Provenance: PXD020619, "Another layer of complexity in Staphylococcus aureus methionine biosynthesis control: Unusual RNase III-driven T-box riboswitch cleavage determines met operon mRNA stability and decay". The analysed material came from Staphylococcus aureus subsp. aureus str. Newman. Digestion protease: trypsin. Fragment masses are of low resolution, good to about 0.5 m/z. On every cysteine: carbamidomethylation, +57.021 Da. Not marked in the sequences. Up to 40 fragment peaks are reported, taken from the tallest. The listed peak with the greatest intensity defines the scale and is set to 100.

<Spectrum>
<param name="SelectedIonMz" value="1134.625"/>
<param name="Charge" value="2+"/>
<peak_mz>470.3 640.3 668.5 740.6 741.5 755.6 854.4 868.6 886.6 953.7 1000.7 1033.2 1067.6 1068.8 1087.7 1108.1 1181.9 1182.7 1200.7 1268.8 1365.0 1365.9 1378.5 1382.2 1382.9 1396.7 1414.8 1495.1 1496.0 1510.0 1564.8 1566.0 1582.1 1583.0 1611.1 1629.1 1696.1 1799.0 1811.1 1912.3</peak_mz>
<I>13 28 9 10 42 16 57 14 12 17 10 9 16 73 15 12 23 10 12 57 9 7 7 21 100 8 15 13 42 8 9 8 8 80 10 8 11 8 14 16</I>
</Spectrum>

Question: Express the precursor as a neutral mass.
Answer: 2267.235 Da, from (m/z − 1.00728) × 2.

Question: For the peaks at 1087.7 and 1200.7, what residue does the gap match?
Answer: Delta = 113.0; match: leucine or isoleucine (L/I) (residue mass 113.1).

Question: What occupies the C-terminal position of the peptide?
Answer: Lysine [K].

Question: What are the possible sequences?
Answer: VSGITDLSINSIDVLTGLDTVK[+8.0142]
Match confidence: almost certain
Lower-ranked matches: none

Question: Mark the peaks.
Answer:
y4 470.3
y6 640.3
b7-H2O 668.5
y7 741.5
b8-H2O 755.6
y8 854.4
b9-H2O 868.6
b9 886.6
y9 953.7
b10 1000.7
y10 1068.8
b11 1087.7
y11 1181.9
b12 1200.7
y12 1268.8
y13 1382.9
b14 1414.8
y14 1496.0
b15-H2O 1510.0
y15 1583.0
b16-H2O 1611.1
b16 1629.1
y16 1696.1
b18 1799.0
y17 1811.1
y18 1912.3

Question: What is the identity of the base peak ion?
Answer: m/z 1382.9 is assigned as y13, that is, the last 13 residues (NSIDVLTGLDTVK), charge 1+.

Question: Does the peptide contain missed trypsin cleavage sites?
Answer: Missed cleavages: none.

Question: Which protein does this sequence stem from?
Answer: Adenylosuccinate synthetase (purA, P65884), residues 320 to 341.